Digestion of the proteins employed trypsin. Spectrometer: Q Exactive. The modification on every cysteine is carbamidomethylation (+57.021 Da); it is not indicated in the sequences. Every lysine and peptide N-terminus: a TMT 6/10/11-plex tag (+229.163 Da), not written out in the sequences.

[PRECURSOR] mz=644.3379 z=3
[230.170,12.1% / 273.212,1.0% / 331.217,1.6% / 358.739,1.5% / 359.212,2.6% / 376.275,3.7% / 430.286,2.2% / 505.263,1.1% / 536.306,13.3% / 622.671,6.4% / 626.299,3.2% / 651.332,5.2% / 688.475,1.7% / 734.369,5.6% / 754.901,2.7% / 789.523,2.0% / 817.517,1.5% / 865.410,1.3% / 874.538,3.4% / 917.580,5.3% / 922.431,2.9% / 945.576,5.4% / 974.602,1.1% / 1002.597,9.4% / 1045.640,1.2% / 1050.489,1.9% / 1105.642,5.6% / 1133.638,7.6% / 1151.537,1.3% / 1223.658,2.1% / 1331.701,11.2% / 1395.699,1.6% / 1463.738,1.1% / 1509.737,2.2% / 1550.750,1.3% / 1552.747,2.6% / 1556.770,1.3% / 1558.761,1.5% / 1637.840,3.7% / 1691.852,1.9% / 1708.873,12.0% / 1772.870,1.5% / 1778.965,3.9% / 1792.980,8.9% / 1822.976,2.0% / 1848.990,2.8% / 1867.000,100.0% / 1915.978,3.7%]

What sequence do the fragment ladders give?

Precursor (3+) at m/z 644.3379: neutral mass 1929.992 Da.

y ladder (C-terminus first), start = water + proton (19.018):
y1 376.275: +357.257 = K(+229.16)
y2 536.306: +160.031 = C(+57.02)
y3 651.332: +115.026 = D
Difference between MH+ and the last y ion: 1279.67 = a gap (residues unknown)

The b ions, taken from the N-terminus, build up from a proton (1.007):
b1 359.212: +358.205 = E with the terminal +229.16
b3 817.517: +458.305 = a gap, perhaps K(+229.16) + T
b4 874.538: +57.021 = G
b5 945.576: +71.038 = A
b6 1002.597: +57.021 = G
b7 1133.638: +131.041 = M
b9 1395.699: +262.061 = a gap, perhaps D + M(+15.99), or M + M
Gap between the last b ion and the whole peptide (MH+, less water): 517.29 = a gap, perhaps C(+57.02) + K(+229.16)

From b 1133.638, y 651.332 and the neutral mass: 147.04 = M(+15.99)

These steps get as far as E[gap 458.305]GAGMM(+15.99)DCK, leaving the gaps open.

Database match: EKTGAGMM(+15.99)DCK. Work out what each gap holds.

458.305 Da is K(+229.16)T, whose residues add up to 458.306.
Its calculated mass is 1929.993 Da, and the precursor gives 1929.992.

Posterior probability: 95%
Fragment matches:
376.275	y1+
536.306	y2+
651.332	y3+
359.212	b1+
358.739	b2++
817.517	b3+
874.538	b4+
945.576	b5+
1002.597	b6+
1133.638	b7+
1395.699	b9+
734.369	y4-CH4SO+
865.410	y5-CH4SO+
922.431	y6-CH4SO+
1050.489	y8-CH4SO+
1151.537	y9-CH4SO+
1331.701	b9-CH4SO+
331.217	a1+
688.475	a2+
789.523	a3+
917.580	a5+
974.602	a6+
1105.642	a7+
230.170	intact tag